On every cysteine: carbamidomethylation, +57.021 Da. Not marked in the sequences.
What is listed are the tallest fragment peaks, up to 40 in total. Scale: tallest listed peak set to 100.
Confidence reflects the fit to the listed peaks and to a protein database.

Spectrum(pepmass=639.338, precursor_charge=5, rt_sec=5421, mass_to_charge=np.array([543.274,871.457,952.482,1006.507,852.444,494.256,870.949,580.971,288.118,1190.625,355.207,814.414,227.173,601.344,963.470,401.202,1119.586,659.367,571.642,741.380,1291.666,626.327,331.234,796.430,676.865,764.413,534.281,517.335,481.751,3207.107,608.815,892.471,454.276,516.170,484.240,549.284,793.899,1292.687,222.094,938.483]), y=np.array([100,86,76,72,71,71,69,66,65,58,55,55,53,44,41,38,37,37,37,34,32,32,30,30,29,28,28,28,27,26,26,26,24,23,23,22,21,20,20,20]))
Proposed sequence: RFEEQKPISVHEFLYPLVQGYDSVALK (prob. 0.90)
Molecular formula: C149H226N36O42; Monoisotopic mass: 3191.6655 Da; Intensity explained: 50%; Backbone bonds with an ion: 7 of 26; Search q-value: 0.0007; Precursor neutral mass: 3191.654 Da; Order not fixed by the main ion series: R1-E12, P16-Q19, G20-D22, S23-V24, A25-K27
Explained peaks:
331.234	y3+
401.202	b6-NH3++
481.751	y9-H2O++
494.256	b12+++
517.335	y5+
543.274	b13+++
549.284	b9-H2O++
580.971	b14+++
814.414	b13++
852.444	y8+
870.949	b14++
871.457	b14++ isotope
952.482	b15++
963.470	y9-NH3+
1190.625	b20-H2O++
Further peaks fit a co-eluting peptide: ILTADLTAINQYFVHAK (3+), giving b2+ 227.173, y3+ 355.207, y4+ 454.276, y5+ 601.344, y7+ 892.471, y8+ 1006.507, y9+ 1119.586

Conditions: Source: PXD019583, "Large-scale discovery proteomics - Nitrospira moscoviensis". The specimen is from Nitrospira moscoviensis. Sample conditions: run type: fraction series; strain: M-1; genome: NZ_CP011801.1; material: cells; medium: NOB mineral salts medium with nitrite; setting: membrane bioreactor, steady state; extract: soluble protein fraction, high pH reversed-phase fractionated; fraction: high pH fraction 7. Proteolysis: trypsin. Mass spectrometer used: Q Exactive.